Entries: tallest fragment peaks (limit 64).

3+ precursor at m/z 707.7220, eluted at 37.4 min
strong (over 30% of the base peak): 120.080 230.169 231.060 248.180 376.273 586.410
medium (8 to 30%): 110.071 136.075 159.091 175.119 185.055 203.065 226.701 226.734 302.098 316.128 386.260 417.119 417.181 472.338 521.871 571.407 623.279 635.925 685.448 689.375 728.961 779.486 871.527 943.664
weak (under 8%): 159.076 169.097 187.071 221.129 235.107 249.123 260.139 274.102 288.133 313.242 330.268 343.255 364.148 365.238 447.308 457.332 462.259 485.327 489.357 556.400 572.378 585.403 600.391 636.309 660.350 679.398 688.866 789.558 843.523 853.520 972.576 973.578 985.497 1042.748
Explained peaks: 376.273 [y(1)]; 489.357 [y(2)]; 586.410 [y(3)]; 943.664 [y(4)]; 472.338 [y(4)²⁺]; 521.871 [y(5)²⁺]; 571.407 [y(6)²⁺]; 635.925 [y(7)²⁺]; 728.961 [y(8)²⁺]; 779.486 [y(9)²⁺]; 231.060 [b(2)]; 302.098 [b(3)]; 417.119 [b(4)]; 203.065 [a(2)]; 274.102 [a(3)]; 159.076 [int DA-CO]; 187.071 [int DA]; 221.129 [int FT-CO]; 249.123 [int FT]; 260.139 [int TW-CO]; 288.133 [int TW]; 316.128 [int WE]; 364.148 [int DFT]; 417.181 [int TWE]; 457.332 [int VK(+229.16)]; 556.400 [int VVK(+229.16)]; 685.448 [int EVVK(+229.16)]; 120.080 [imm(F)]; 159.091 [imm(W)]; 230.169 [intact tag]
Hits:
1) DDADFTWEVVK(+229.16)PLK(+229.16)	0.99
Elemental formula: C93[13C]8H155N19[15N]2O28; Precursor mass error: -5.5 ppm; Bonds covered: 12 of 13; Order taken from the database: none

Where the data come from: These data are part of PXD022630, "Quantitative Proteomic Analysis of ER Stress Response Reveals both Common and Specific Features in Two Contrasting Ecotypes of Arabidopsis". Material from Arabidopsis thaliana was analysed. Recorded for this sample: material: whole seedlings. The proteins had been digested by trypsin. The peptide ions were fragmented by HCD; the mass spectrometer was Q Exactive.